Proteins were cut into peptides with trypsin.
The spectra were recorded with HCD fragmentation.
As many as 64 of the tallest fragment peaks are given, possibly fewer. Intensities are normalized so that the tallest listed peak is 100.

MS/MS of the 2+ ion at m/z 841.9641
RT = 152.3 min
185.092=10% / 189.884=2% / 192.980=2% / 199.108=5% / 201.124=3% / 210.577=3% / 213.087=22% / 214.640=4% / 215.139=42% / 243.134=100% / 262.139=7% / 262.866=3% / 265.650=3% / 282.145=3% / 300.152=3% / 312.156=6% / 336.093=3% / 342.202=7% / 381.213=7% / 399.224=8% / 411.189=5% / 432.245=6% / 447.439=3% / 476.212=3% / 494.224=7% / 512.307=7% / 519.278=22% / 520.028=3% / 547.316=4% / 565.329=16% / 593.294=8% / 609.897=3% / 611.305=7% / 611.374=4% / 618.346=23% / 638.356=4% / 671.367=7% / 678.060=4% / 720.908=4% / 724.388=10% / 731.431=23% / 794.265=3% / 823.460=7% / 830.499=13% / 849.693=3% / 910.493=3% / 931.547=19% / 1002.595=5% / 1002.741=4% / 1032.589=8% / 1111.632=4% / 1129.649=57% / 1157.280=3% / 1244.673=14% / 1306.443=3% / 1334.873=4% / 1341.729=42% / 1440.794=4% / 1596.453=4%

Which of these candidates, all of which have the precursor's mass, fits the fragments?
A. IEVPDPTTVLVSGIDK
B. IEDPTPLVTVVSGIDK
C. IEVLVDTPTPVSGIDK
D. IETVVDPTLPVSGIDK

Candidate A, IEVPDPTTVLVSGIDK.

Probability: 99%
Peaks accounted for: 243.13 -> b2, 1129.65 -> y11, 215.14 -> a2, 1341.73 -> y13, 731.43 -> y7, 618.35 -> y6, 519.28 -> y5, 213.09 -> internal PD, 931.55 -> y9, 565.33 -> y11^2, 1244.67 -> y12, 830.50 -> y8, 185.09 -> internal PD-CO, 399.22 -> internal PTTV, 1032.59 -> y10, 611.31 -> internal PDPTTV, 671.37 -> y13^2, 512.31 -> internal PTTVL, 262.14 -> y2, 342.20 -> b3, 432.25 -> y4, 312.16 -> internal VPD, 199.11 -> internal PT, 411.19 -> internal PDPT, 1111.63 -> y11-H2O, 611.37 -> internal PTTVLV, 720.91 -> y14^2, 1440.79 -> y14, 201.12 -> internal TV